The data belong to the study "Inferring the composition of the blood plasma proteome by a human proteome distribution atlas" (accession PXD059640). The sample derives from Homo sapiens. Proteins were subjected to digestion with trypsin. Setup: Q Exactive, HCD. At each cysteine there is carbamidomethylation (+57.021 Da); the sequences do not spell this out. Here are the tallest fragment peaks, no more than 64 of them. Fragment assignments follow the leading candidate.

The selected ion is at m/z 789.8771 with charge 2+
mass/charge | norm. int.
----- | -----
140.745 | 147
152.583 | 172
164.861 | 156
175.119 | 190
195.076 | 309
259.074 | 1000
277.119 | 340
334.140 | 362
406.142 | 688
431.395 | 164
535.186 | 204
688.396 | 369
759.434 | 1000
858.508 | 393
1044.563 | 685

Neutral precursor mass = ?
In daltons, 1577.740, from (m/z − 1.00728) × 2.

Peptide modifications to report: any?
Yes: cyclisation to pyroglutamate on the N-terminus and oxidation on M2.

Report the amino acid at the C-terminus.
Residue: arginine (R).

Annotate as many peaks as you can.
259.074,b(2)+
759.434,y(7)+
406.142,b(3)+
1044.563,y(10)+
858.508,y(8)+
688.396,y(6)+
334.140,FEG internal
277.119,FE internal
195.076,b(2)-CH4SO+
535.186,b(4)+
175.119,y(1)+

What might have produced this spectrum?
[Gln->pyro-Glu]-QM[Oxidation]FEGEVASLEALR
ID confidence: 99%

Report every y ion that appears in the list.
y1, y6, y7, y8 and y10.

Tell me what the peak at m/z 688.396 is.
The ion at m/z 688.396 is y(6)+, corresponding to the last 6 residues (SLEALR), charge 1+.